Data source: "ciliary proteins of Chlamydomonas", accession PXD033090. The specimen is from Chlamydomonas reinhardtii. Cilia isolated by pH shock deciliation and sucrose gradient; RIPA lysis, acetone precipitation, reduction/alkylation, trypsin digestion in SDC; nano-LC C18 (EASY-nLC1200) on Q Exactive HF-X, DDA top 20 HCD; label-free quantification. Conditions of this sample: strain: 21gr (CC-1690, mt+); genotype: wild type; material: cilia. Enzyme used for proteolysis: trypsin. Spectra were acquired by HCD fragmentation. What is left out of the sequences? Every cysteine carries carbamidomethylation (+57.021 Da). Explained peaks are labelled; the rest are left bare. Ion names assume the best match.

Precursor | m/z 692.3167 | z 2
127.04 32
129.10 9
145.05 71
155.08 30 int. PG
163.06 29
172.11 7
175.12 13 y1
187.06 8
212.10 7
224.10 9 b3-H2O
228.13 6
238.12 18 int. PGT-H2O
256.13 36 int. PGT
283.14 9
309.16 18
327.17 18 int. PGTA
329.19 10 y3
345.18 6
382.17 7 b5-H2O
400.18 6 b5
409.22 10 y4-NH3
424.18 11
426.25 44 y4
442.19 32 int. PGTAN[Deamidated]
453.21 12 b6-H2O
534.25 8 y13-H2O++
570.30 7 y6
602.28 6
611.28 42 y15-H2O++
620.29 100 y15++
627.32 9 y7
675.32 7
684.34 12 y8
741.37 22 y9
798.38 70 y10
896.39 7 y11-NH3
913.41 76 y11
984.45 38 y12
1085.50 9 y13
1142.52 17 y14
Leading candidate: GSPGTAN[Deamidated]GGGGGSPPGR [confident]
Modified residues: deamidation on N7; Theoretical neutral mass: 1382.6175 Da; Share of listed intensity explained: 75%; From protein: Flagellar associated protein (CHLRE_09g387689v5, A0A2K3DDV4); Location: 1073-1089; Organism: Chlamydomonas reinhardtii; Observed mass: 1382.619 Da; Order taken from the database: G1-S2, G12-S13, P15-G16